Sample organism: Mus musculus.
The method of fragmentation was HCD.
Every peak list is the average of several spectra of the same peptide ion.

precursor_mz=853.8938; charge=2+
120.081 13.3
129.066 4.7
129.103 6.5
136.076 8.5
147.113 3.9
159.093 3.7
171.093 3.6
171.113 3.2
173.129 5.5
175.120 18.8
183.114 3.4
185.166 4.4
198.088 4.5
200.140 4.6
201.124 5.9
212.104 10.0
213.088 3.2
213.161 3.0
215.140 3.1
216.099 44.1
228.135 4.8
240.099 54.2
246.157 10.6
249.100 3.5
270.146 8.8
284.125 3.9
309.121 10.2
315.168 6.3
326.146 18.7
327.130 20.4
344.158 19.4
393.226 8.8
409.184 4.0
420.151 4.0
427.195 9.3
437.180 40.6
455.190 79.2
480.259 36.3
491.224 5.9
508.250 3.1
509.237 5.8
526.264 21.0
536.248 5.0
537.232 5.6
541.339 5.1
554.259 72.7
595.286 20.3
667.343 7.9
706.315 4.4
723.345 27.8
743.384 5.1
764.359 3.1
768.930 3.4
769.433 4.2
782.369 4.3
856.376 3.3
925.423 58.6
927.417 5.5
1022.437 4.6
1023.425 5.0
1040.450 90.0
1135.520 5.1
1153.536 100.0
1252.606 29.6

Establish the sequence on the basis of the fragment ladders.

The precursor ion at m/z 853.8938 carries charge 2+, so its neutral mass is 1705.773 Da.

y fragments, read from the C-terminus, starting with one water and one proton (19.018):
y1 175.120: +156.102 = R
y2 246.157: +71.037 = A
y3 393.226: +147.069 = F
y4 480.259: +87.033 = S
y5 595.286: +115.027 = D
y6 723.345: +128.059 = Q
y8 925.423: +202.078 = perhaps A + M, or C + V, or D + S, or T + T (order unknown)
y9 1040.450: +115.027 = D
y10 1153.536: +113.086 = L/I
y11 1252.606: +99.070 = V
The last y ion falls 454.17 short of MH+, which corresponds to a gap, not read here

b ions: N-terminus first, starting mass one proton (1.007):
b ion 240.099: +239.092 = a gap, not read here
b ion 327.130: +87.031 = S
b ion 455.190: +128.060 = Q
b ion 554.259: +99.069 = V
b ion 667.343: +113.084 = L/I
b ion 782.369: +115.026 = D

Result: [239.092]SQVLD[202.078]QDSFAR, incomplete where a mass is shown. Mass does not tell L from I, so L stands for either.

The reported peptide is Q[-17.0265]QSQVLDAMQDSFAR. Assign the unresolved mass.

- Q[-17.0265]Q: calculated 239.091, observed 239.092
- AM: calculated 202.078, observed 202.078
The whole peptide comes to 1705.773 Da, against 1705.773 measured.

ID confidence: 99%
Explained peaks: 120.081 [immonium F], 175.120 [y1], 185.166 [int VL-28], 198.088 [int QS-18], 200.140 [int QV-28], 212.104 [a2], 213.161 [int VL], 216.099 [int QS], 228.135 [int QV], 240.099 [b2], 246.157 [y2], 309.121 [b3-18], 315.168 [int SQV], 326.146 [int QSQ-18], 327.130 [b3], 344.158 [int QSQ], 393.226 [y3], 427.195 [a4], 437.180 [b4-18], 455.190 [b4], 480.259 [y4], 526.264 [a5], 536.248 [b5-18], 537.232 [b5-17], 554.259 [b5], 595.286 [y5], 667.343 [b6], 706.315 [y6-17], 723.345 [y6], 764.359 [b7-18], 782.369 [b7], 925.423 [y8], 1022.437 [y9-18], 1023.425 [y9-17], 1040.450 [y9], 1135.520 [y10-18], 1153.536 [y10], 1252.606 [y11]